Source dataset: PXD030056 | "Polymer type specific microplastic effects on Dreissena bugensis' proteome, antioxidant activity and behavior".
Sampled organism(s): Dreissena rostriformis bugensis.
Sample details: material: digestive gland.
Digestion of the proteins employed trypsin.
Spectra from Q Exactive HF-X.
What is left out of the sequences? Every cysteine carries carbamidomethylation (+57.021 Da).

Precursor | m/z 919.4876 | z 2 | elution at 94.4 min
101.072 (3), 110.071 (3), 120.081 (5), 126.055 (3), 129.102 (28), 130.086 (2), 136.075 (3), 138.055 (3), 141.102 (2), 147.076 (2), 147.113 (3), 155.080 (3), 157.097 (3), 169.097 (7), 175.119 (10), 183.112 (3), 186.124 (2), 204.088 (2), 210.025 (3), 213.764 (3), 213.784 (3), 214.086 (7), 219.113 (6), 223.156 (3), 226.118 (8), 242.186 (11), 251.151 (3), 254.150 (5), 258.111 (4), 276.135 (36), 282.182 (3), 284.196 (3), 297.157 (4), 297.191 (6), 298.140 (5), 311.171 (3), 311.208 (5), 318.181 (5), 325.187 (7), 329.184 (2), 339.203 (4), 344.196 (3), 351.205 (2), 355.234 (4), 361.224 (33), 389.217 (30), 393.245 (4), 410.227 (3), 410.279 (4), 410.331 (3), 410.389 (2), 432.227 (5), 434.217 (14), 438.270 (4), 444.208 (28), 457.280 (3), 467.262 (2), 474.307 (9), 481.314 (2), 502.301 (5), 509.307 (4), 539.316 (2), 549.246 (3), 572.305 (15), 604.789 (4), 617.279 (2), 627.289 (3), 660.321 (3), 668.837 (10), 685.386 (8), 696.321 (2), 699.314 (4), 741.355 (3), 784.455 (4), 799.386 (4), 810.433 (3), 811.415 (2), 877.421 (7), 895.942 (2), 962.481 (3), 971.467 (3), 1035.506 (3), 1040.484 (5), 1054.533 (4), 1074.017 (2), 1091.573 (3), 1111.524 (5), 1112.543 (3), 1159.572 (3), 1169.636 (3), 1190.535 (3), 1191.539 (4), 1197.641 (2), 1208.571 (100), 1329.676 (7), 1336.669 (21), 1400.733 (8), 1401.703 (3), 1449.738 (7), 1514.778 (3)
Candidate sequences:
- VGPALACGNTLVLKPAEQ - 90%
Elemental formula: C80H136N22O25S
Monoisotopic mass: 1836.9768 Da
Precursor error: -8.8 ppm
Matched intensity: 25%
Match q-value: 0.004
Source protein: Omega-crystallin (DPMN_137936, A0A9D4G6D6)
Location: 171-188
Precursor neutral mass: 1836.961 Da
Explained peaks: 101.072 is Imm-Q, 129.102 is a2, 147.076 is y1, 157.097 is b2, 226.118 is int. GPA, 254.150 is b3, 258.111 is y2-H2O, 282.182 is int. PAL, 297.191 is a4, 298.140 is int. PAE, 311.171 is int. NTL-H2O, 325.187 is b4, 329.184 is int. NTL, 339.203 is int. GPAL, 410.279 is a5, 438.270 is b5, 444.208 is y4, 481.314 is a6, 509.307 is b6, 572.305 is y5, 685.386 is y6, 784.455 is y7, 1054.533 is b11, 1329.676 is y12